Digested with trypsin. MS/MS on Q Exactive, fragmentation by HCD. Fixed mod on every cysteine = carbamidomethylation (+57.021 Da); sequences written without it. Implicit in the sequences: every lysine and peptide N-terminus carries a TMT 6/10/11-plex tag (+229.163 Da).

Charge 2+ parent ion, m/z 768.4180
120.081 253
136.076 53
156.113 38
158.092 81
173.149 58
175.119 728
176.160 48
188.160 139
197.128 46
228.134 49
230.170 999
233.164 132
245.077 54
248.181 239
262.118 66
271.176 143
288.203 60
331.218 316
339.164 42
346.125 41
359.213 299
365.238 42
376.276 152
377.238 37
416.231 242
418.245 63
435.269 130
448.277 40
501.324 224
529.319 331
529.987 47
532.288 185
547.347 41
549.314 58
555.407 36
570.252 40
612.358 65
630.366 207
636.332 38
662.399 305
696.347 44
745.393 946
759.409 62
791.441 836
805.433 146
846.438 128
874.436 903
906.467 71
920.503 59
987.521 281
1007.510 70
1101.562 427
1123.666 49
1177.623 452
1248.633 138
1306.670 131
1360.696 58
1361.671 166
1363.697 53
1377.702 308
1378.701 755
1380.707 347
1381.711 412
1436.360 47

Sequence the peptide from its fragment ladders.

In neutral form, the 2+ precursor at m/z 768.4180 has a mass of 1534.821 Da.

The y series is read from the C-terminus and starts from water plus a proton (19.018):
y1 175.119: +156.101 = R
y2 288.203: +113.084 = L/I
y3 435.269: +147.066 = F
y4 549.314: +114.045 = N
y5 662.399: +113.085 = L/I
y6 791.441: +129.042 = E
y7 906.467: +115.026 = D
y8 1007.510: +101.043 = T
y10 1177.623: +170.113 = a gap consistent with A + V, or G + L/I
MH+ minus the last y ion: 358.21 = E with the terminal +229.16

Take a proton (1.007) as the start and read the b series from the N-terminus:
b1 359.213: +358.206 = E with the terminal +229.16
b2 416.231: +57.018 = G
b3 529.319: +113.088 = L/I
b4 630.366: +101.047 = T
b5 745.393: +115.027 = D
b6 874.436: +129.043 = E
b7 987.521: +113.085 = L/I
b8 1101.562: +114.041 = N
b9 1248.633: +147.071 = F
What remains between the final b ion and the whole peptide (MH+, less water)? 269.19 = a gap consistent with L/I + R

The matching sequence is EGLTDEINFLR, which has a calculated mass of 1534.819 Da. The ladders do not distinguish L from I.

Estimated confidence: 99%
Identified fragments: 175.119 = y1, 288.203 = y2, 435.269 = y3, 549.314 = y4, 662.399 = y5, 791.441 = y6, 906.467 = y7, 1007.510 = y8, 1177.623 = y10, 359.213 = b1, 416.231 = b2, 529.319 = b3, 630.366 = b4, 745.393 = b5, 874.436 = b6, 987.521 = b7, 1101.562 = b8, 1248.633 = b9, 158.092 = y1-NH3, 271.176 = y2-NH3, 418.245 = y3-NH3, 532.288 = y4-NH3, 612.358 = b4-H2O, 331.218 = a1, 501.324 = a3, 846.438 = a6, 759.409 = precursor-H2O++, 228.134 = internal-IN, 245.077 = internal-DE, 262.118 = internal-NF, 346.125 = internal-TDE, 120.081 = Imm-F, 230.170 = intact tag